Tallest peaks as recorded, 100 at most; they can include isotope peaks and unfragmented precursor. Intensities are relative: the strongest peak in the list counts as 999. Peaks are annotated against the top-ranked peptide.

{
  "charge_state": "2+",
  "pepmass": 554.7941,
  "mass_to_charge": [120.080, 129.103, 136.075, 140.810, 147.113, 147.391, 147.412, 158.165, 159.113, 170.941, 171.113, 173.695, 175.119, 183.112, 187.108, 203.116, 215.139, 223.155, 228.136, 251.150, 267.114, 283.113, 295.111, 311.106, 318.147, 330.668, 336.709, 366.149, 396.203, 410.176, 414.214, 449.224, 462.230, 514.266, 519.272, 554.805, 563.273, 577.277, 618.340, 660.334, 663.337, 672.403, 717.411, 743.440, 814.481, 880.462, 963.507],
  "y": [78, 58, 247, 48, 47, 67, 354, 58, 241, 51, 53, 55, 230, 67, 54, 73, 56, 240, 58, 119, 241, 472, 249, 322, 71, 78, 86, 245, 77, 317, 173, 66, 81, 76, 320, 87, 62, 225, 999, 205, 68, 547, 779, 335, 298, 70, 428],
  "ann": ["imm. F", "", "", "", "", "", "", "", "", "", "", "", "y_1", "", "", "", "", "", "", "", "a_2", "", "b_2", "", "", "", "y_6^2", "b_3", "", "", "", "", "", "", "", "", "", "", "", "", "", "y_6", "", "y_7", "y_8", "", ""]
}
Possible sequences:
- M[Oxidation]FAAPVSLTR (0.90)
PTMs: oxidation on M1
Molecular formula: C49H81N13O14S
Theoretical neutral mass: 1107.5747 Da
Error: -0.9 ppm
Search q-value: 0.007
Protein: Acyl-CoA dehydrogenase family member 9, mitochondrial (LOC113505582, A0A7E5WTM1)
Taxon: Trichoplusia ni
Neutral mass: 1107.574 Da
Residues whose order the peaks leave open: M1-F2, P5-T9

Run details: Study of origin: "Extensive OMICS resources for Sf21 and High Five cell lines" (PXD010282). The study's record names Spodoptera frugiperda and Trichoplusia ni. Recorded for this sample: strain: High Five; material: cells; extract: tryptic peptides, high pH reversed-phase prefractionated; method: MaxQuant Andromeda peak list, HCD FTMS. Digestion of the proteins employed trypsin. Peaks come from MaxQuant's processed lists, in which most multiply charged fragments are given as 1+.